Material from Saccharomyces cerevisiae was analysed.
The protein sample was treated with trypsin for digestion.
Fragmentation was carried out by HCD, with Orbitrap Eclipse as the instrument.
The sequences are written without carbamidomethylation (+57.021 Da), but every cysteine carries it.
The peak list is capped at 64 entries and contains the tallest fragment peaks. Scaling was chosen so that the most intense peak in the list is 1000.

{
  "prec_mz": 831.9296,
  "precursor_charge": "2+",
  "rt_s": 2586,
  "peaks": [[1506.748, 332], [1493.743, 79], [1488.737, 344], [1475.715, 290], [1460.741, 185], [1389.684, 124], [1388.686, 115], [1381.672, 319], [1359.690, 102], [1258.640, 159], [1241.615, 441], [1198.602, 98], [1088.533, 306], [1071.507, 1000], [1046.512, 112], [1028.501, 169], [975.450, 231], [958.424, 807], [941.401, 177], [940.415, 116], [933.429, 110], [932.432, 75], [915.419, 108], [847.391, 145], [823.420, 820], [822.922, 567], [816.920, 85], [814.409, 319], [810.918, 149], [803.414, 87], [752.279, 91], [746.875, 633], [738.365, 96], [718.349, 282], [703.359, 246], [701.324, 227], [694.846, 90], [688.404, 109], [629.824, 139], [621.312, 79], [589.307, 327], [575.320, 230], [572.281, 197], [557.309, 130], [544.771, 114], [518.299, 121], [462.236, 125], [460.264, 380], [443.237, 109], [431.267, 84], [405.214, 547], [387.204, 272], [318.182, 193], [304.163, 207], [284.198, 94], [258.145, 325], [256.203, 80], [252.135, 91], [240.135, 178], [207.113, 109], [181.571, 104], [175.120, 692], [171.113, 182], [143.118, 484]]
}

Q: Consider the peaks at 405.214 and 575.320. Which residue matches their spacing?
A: They sit 170.106 apart, and that matches lysine (K) with acetylation (residue mass 170.106).

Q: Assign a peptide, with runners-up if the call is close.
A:
  GISFK[Acetyl]LQEEERER (prob. 0.99)

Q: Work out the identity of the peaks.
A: 175.12 y1 | 304.16 y2 | 460.26 y3 | 589.31 y4 | 718.35 y5 | 847.39 y6 | 975.45 y7 | 1088.53 y8 | 544.77 y8^2 | 1258.64 y9 | 629.82 y9^2 | 703.36 y10^2 | 746.88 y11^2 | 803.41 y12^2 | 171.11 b2 | 258.15 b3 | 405.21 b4 | 575.32 b5 | 688.40 b6 | 1359.69 b11 | 1488.74 b12 | 443.24 y3-NH3 | 572.28 y4-NH3 | 701.32 y5-NH3 | 958.42 y7-NH3 | 1071.51 y8-NH3 | 1241.62 y9-NH3 | 621.31 y9-NH3^2 | 1388.69 y10-NH3 | 694.85 y10-NH3^2 | 1475.72 y11-NH3 | 738.37 y11-NH3^2 | 240.14 b3-H2O | 387.20 b4-H2O | 557.31 b5-H2O | 143.12 a2 | 1460.74 a12 | 822.92 precursor-H2O^2 | 823.42 precursor-NH3^2 | 256.20 internal K[Acetyl]L-CO | 284.20 internal K[Acetyl]L | 318.18 internal FK[Acetyl] | 431.27 internal FK[Acetyl]L | 518.30 internal ISFK[Acetyl] | 1389.68 y10-NH3+i

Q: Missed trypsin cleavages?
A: 1, namely after R11.

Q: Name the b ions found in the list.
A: b2, b3, b4, b5, b6, b11 and b12.

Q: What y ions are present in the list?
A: y1, y2, y3, y4, y5, y6, y7, y8, y9, y10, y11 and y12.